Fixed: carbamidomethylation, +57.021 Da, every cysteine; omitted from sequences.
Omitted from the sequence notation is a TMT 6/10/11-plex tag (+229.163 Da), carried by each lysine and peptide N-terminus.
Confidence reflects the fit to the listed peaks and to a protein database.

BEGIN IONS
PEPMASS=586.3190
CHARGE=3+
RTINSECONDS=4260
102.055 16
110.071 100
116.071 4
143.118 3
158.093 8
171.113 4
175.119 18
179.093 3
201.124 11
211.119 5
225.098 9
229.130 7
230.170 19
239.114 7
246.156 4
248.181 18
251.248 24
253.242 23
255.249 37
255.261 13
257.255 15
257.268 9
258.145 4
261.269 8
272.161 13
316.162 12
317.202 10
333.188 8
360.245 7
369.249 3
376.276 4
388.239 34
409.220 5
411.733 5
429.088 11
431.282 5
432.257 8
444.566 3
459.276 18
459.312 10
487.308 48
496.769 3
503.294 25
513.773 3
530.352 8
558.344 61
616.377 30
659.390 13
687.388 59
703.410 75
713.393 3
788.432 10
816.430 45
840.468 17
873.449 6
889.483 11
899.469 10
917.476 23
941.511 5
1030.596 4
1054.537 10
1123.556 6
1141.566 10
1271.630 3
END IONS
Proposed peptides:
1. SAVAEETHSLAVSAR - high
Mods: only the fixed ones | Elemental formula: C71[13C]4H126N21[15N]O26 | Calculated monoisotopic mass: 1755.9318 Da | Mass error: +1.9 ppm | Bond coverage: 14 of 14 | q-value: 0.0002 | From protein: Microsomal triglyceride transfer protein (A0A3Q2CVG4) | Protein positions: 232-246 | Measured neutral mass: 1755.935 Da | Stretches of unproven order: none
Peak identities: 102.06 is imm. E | 110.07 is imm. H | 143.12 is internal-AV-CO | 158.09 is y1-NH3 | 171.11 is internal-AV | 175.12 is y1 | 201.12 is internal-SL | 211.12 is internal-TH-CO | 225.10 is internal-HS | 229.13 is y2-NH3 | 230.17 is whole tag | 239.11 is internal-TH | 246.16 is y2 | 258.15 is internal-AVS | 272.16 is internal-SLA | 316.16 is y3-NH3 | 317.20 is b1 | 333.19 is y3 | 360.25 is a2 | 388.24 is b2 | 409.22 is internal-HSLA | 411.73 is y8-H2O++ | 432.26 is y4 | 459.31 is a3 | 487.31 is b3 | 503.29 is y5 | 530.35 is a4 | 558.34 is b4 | 616.38 is y6 | 659.39 is a5 | 687.39 is b5 | 703.41 is y7 | 788.43 is a6 | 816.43 is b6 | 840.47 is y8 | 889.48 is a7 | 899.47 is b7-H2O | 917.48 is b7 | 941.51 is y9 | 1054.54 is b8 | 1123.56 is b9-H2O | 1141.57 is b9

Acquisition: Material from Cyprinodon variegatus was analysed. The study asks how the synthetic estrogen ethinyl estradiol changes the liver proteome of adult male sheepshead minnow. Fish were exposed to 100 ng/L ethinyl estradiol or a DMSO solvent control for 7 days. Five pools per treatment, each of three fish, were labelled in one TMT10-plex set and split into 8 fractions. Experimental condition: run type: fraction series; material: liver; sex: male; TMT mix: 5 ethinyl estradiol 100 ng/L pools and 5 solvent control (DMSO) pools; time: 7 days exposure. Cleaved with trypsin. Data acquired on LTQ Orbitrap Elite.